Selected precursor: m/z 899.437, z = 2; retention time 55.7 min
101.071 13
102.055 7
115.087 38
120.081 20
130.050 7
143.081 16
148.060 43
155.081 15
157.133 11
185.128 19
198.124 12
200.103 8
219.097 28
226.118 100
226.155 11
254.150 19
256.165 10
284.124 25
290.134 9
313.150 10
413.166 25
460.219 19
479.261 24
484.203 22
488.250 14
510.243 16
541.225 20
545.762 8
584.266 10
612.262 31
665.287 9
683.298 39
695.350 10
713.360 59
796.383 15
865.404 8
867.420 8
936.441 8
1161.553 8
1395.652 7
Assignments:
148.060 → y1
219.097 → y2
290.134 → y3
460.219 → b4
713.360 → b7
1395.652 → b15
130.050 → y1-H2O
695.350 → b7-H2O
200.103 → internal AGA
254.150 → internal PGV
256.165 → internal AAI
284.124 → internal PAD
313.150 → internal SPQ
413.166 → internal PADE
479.261 → internal PQPGV
484.203 → internal PADEA
541.225 → internal PADEAG
101.071 → immonium Q
102.055 → immonium E
120.081 → immonium F
ID: FSPQPGVPADEAGAAIAAE
Confidence: 90%
Cleavages seen: 6 of 18; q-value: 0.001; Protein's organism: Synechococcus elongatus

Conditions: Organism(s): Synechococcus elongatus PCC 7942 = FACHB-805. Proteins were cut into peptides with trypsin. The instrument was Q Exactive.